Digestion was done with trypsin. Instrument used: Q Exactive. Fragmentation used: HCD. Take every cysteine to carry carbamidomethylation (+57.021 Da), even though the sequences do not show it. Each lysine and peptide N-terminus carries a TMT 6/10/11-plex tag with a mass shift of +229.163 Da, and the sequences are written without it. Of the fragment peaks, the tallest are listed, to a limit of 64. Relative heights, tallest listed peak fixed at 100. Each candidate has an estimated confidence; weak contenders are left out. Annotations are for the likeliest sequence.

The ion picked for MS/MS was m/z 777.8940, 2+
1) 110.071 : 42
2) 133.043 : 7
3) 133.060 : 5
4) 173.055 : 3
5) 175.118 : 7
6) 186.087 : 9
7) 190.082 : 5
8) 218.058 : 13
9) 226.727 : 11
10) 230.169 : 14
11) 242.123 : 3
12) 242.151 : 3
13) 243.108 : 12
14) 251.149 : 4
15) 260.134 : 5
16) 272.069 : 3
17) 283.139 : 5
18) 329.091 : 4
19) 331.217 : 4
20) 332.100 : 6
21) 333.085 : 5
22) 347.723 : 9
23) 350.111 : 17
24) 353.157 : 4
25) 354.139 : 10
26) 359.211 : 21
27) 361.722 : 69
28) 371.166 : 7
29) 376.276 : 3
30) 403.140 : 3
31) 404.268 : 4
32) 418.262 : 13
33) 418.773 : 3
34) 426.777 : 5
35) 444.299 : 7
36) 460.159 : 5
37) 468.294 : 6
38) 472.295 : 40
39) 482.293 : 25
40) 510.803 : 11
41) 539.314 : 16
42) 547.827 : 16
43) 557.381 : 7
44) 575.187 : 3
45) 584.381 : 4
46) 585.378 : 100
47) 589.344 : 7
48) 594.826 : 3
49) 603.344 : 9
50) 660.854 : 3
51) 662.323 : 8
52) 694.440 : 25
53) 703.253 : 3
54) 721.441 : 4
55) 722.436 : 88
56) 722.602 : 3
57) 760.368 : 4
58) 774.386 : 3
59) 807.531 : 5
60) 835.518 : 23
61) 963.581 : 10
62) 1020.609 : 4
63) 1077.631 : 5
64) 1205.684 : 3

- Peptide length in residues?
  Residue count: 12.

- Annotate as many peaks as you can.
  133.060	y1 +N
190.082	y2 +G
350.111	y3 +C
359.211	b1 +E
472.295	b2 +I
585.378	b3 +L
722.436	b4 +H
835.518	b5 +I
963.581	b6 +Q
482.293	b6^2
1020.609	b7 +G
510.803	b7^2
539.314	b8^2 +G
1205.684	b9 +Q
603.344	b9^2
173.055	y2-NH3
332.100	y3-H2O
333.085	y3-NH3
460.159	y4-H2O
575.187	y6-NH3
594.826	b9-NH3^2
331.217	a1
444.299	a2
557.381	a3
694.440	a4
807.531	a5
186.087	internal-QG
218.058	internal-CG
242.151	internal-IQ
243.108	internal-QGG
251.149	internal-LH
371.166	internal-QGGQ
403.140	internal-GGQC
110.071	imm. H
133.043	imm. C(cam)
230.169	intact tag

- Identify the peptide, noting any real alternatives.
  EILHIQGGQCGN - 99%

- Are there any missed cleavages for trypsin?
  No.

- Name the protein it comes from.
  Tubulin beta-4 chain (TUBB4, P24636), residues 3 to 14 (other genes whose proteins hold it: 11).

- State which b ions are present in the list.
  b1, b2, b3, b4, b5, b6, b7, b8 and b9.

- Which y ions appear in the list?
  y1, y2 and y3.